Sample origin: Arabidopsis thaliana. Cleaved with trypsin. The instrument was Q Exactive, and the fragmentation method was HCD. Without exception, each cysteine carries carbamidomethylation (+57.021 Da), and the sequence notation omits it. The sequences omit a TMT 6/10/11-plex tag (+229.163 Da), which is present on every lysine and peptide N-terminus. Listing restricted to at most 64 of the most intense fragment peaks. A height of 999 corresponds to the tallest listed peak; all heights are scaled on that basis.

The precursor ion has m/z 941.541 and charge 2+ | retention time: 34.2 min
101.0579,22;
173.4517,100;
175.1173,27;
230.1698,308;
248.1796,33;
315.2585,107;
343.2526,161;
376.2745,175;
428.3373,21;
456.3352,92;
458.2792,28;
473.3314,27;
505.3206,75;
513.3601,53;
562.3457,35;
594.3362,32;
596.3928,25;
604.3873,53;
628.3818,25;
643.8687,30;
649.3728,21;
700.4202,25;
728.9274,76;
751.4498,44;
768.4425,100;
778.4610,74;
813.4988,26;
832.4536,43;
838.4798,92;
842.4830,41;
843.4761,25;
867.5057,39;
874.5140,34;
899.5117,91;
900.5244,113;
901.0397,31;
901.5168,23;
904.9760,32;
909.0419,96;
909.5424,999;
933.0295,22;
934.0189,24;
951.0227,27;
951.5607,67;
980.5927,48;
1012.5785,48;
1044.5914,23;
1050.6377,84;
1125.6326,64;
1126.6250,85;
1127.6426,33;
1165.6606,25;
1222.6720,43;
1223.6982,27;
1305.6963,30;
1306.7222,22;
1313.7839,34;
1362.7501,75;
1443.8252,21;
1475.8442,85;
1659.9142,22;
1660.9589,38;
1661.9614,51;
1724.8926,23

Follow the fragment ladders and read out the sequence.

The uncharged mass of the precursor at m/z 941.541 (2+) is 1881.067 Da.

y series, C-terminal end first, starting from the mass of water plus a proton (19.018):
y1 376.2745: +357.2567 = K(+229.16)
y2 505.3206: +129.0461 = E
y3 604.3873: +99.0667 = V
y4 751.4498: +147.0625 = F
y5 838.4798: +87.0300 = S
y6 951.5607: +113.0809 = L/I
y7 1050.6377: +99.0770 = V
y8 1165.6606: +115.0229 = D
y9 1222.6720: +57.0114 = G
Remainder from the last y ion to MH+: 659.40 = an unassigned stretch

b series, N-terminal residue first, counted from a proton (1.007):
b1 343.2526: +342.2453 = L/I with the terminal +229.16
b2 456.3352: +113.0826 = L/I
b3 513.3601: +57.0249 = G
b? 832.4536: +319.0935 = an unassigned stretch
b? 1044.5914: +212.1378 = tentatively L/I + V, order unknown

Given the precursor mass, the b ion at 513.3601 and the y ion at 1222.6720 break bonds that are 147.05 apart: M(+15.99)

It matches ILGM(ox)GDVLSFVEK, which is 1881.069 Da by calculation. The steps do not tell L from I, so the letters chosen there are not shown by the ladders.

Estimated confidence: 0.99
Peaks accounted for: tag ion (230.1698), a1 (315.2585), b1 (343.2526), y1 (376.2745), a2 (428.3373), b2 (456.3352), y2 (505.3206), b3 (513.3601), b4-CH4SO (596.3928), y3 (604.3873), y4 (751.4498), b6-CH4SO (768.4425), b6 (832.4536), y5 (838.4798), b7-CH4SO (867.5057), parent-CH4SO^2 (909.5424), parent-NH3^2 (933.0295), y6 (951.5607), b8-CH4SO (980.5927), b8 (1044.5914), y7 (1050.6377), y8 (1165.6606), y9 (1222.6720)